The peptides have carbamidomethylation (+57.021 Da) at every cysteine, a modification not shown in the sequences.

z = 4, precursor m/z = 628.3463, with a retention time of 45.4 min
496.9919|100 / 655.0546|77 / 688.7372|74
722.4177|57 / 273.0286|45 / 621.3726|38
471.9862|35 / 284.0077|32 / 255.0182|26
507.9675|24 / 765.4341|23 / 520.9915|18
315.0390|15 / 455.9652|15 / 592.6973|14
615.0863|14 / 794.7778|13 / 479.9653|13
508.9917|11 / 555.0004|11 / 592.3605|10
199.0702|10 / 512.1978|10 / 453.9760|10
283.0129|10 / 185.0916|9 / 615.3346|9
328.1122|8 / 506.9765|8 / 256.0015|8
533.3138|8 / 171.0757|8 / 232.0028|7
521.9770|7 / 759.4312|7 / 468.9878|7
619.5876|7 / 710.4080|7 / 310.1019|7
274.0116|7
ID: ESETTTSLVLERSLNRVHLLGR
Confidence in the match: 0.90
Modifications: none
Chemical formula: C106H184N34O36
Calculated mass: 2509.3612 Da
Explained intensity: 38%
From protein: Single-stranded DNA-binding protein, mitochondrial (SSBP1, Q04837)
Protein's organism: Homo sapiens
Annotation: b2-H2O at 199.07, b3-H2O at 328.11, y15³⁺ at 592.36, y15³⁺ isotope at 592.70, y16³⁺ at 621.37, y17³⁺ at 655.05, y18³⁺ at 688.74, y19³⁺ at 722.42, y20³⁺ at 765.43

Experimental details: The sample was sourced from Homo sapiens. Ion dissociation was performed by HCD.